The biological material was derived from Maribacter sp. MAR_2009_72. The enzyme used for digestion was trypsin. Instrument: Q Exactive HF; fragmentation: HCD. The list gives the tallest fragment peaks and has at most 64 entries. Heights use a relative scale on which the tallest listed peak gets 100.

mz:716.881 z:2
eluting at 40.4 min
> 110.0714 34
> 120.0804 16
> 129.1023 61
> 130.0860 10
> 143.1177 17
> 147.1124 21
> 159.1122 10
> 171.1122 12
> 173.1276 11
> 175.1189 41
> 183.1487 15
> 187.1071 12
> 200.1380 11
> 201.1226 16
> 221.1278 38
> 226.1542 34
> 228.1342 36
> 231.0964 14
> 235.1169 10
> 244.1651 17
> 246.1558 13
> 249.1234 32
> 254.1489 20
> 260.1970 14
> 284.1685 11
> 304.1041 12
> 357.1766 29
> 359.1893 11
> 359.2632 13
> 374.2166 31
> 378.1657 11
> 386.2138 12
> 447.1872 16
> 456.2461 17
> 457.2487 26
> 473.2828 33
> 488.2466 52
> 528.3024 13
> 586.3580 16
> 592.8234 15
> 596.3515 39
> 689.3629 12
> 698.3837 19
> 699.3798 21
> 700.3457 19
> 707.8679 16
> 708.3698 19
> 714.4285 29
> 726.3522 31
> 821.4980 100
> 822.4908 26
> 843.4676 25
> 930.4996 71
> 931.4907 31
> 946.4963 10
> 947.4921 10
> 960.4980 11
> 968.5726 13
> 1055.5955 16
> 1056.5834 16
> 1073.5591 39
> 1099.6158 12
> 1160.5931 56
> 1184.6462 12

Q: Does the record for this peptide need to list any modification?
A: No, nothing to report.

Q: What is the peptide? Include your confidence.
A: TFESFPKPLPNR, 0.99

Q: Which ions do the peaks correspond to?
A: 120.0804 (immonium F), 175.1189 (y1), 221.1278 (a2), 249.1234 (b2), 378.1657 (b3), 386.2138 (y3), 447.1872 (b4-H2O), 528.3024 (y9^2), 592.8234 (y10^2), 596.3515 (y5), 708.3698 (prec-NH3^2), 821.4980 (y7), 968.5726 (y8), 1055.5955 (y9), 1184.6462 (y10)

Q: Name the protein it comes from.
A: Dihydrofolate reductase (SAMN05192545_0260, A0ABY0TZY8, Maribacter dokdonensis), residues 43 to 54 (other genes whose proteins hold it: 1).